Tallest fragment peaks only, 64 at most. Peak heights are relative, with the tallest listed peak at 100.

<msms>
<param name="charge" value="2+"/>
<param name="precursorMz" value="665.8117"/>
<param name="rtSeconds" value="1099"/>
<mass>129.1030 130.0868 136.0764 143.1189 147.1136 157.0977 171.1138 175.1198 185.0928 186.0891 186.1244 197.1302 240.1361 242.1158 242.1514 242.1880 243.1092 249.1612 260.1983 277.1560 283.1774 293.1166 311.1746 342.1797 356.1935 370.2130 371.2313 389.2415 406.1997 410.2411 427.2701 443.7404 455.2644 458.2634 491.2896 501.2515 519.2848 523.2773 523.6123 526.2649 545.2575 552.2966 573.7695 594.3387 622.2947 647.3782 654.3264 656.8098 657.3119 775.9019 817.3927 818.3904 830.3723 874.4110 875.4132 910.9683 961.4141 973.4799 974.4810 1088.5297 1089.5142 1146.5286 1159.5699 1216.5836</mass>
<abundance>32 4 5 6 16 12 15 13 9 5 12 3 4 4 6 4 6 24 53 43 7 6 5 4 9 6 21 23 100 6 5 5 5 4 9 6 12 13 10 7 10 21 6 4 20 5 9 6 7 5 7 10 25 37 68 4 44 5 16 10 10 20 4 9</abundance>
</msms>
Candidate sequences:
#1 SPGKMYDEFTR	confident, 99%
Elemental formula: C58H87N15O19S
Calculated monoisotopic mass: 1329.6023 Da
Precursor mass error: +4.9 ppm
Explained intensity: 23%
Bond coverage: 6 of 10
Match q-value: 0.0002
Observed mass: 1329.609 Da
Order not fixed by the main ion series: Y6-T10
Fragment annotation:
y1: 175.1198
y6: 830.3723
y7: 961.4141
y8: 1089.5142
y8++: 545.2575
y9: 1146.5286
y9++: 573.7695
y10++: 622.2947
b2: 185.0928
b3: 242.1158
b4: 370.2130
b5: 501.2515
a2: 157.0977
prec-H2O++: 656.8098
internal PGK: 283.1774
immonium Y: 136.0764
prec-H2O++ isotope: 657.3119
Looks chimeric with: LGANVGYQSYTR/2 at m/z 664.84, with b2 171.1138, b3 242.1514, b4 356.1935, b5 455.2644, y4 526.2649, y5 654.3264, y6 817.3927, y7 874.4110, y8 973.4799

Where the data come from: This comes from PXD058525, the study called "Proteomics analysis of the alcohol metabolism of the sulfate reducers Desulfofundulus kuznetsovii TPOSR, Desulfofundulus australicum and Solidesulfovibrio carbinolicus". Experimental condition: material: cells; genotype: wild type; treatment: electron donor: ethanol; dose: 20 mM; medium: sulfate basal medium with cobalt and vitamin B12; time: mid-exponential phase. The enzyme used for digestion was trypsin. Spectra from Orbitrap Exploris 480, fragmentation method HCD.